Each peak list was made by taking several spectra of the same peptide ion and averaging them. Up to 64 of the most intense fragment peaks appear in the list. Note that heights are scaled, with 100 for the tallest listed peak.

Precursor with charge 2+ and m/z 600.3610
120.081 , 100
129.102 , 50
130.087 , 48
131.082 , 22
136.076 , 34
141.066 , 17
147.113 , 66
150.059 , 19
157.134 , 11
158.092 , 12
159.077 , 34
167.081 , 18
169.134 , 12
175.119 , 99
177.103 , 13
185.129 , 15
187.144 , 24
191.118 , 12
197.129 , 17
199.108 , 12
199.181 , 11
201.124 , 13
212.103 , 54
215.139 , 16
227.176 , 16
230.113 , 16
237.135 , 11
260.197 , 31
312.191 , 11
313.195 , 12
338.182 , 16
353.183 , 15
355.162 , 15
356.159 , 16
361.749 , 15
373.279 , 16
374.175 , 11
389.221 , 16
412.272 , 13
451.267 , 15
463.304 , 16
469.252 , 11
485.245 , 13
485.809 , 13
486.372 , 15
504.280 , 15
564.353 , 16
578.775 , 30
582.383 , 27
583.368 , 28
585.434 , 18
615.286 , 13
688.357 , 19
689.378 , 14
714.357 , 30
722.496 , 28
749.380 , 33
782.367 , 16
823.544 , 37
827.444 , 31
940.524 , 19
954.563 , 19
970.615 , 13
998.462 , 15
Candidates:
1) ASAFTHVLLLK [99%]
Molecular formula: C57H94N14O14
Monoisotopic mass: 1198.7074 Da
Intensity explained: 55%
Cleavages seen: 9 of 10
From protein: Probable multidrug ABC transporter permease YbhR (ybhR, P0AFP9)
Residues: 71-81
Species: Escherichia coli
Order taken from the database: A1-S2
Assignments:
120.081 , 100 = imm(F)
129.102 , 50 = y1-H2O
130.087 , 48 = y1-NH3
131.082 , 22 = a2
136.076 , 34 = ?
141.066 , 17 = b2-H2O
147.113 , 66 = y1
150.059 , 19 = ?
157.134 , 11 = ?
158.092 , 12 = ?
159.077 , 34 = b2
167.081 , 18 = ?
169.134 , 12 = ?
175.119 , 99 = ?
177.103 , 13 = ?
185.129 , 15 = ?
187.144 , 24 = ?
191.118 , 12 = ?
197.129 , 17 = ?
199.108 , 12 = ?
199.181 , 11 = int LL-CO
201.124 , 13 = ?
212.103 , 54 = b3-H2O
215.139 , 16 = ?
227.176 , 16 = int LL
230.113 , 16 = b3
237.135 , 11 = int HV
260.197 , 31 = y2
312.191 , 11 = ?
313.195 , 12 = ?
338.182 , 16 = int THV
353.183 , 15 = ?
355.162 , 15 = ?
356.159 , 16 = ?
361.749 , 15 = y6 2+
373.279 , 16 = y3
374.175 , 11 = ?
389.221 , 16 = ?
412.272 , 13 = y7 2+
451.267 , 15 = int THVL
463.304 , 16 = int HVLL
469.252 , 11 = ?
485.245 , 13 = int FTHV
485.809 , 13 = y8 2+
486.372 , 15 = y4
504.280 , 15 = ?
564.353 , 16 = ?
578.775 , 30 = ?
582.383 , 27 = ?
583.368 , 28 = ?
585.434 , 18 = y5
615.286 , 13 = b6
688.357 , 19 = ?
689.378 , 14 = ?
714.357 , 30 = b7
722.496 , 28 = y6
749.380 , 33 = ?
782.367 , 16 = ?
823.544 , 37 = y7
827.444 , 31 = b8
940.524 , 19 = b9
954.563 , 19 = ?
970.615 , 13 = y8
998.462 , 15 = ?

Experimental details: Sampled organism(s): Escherichia coli. The method of fragmentation was HCD.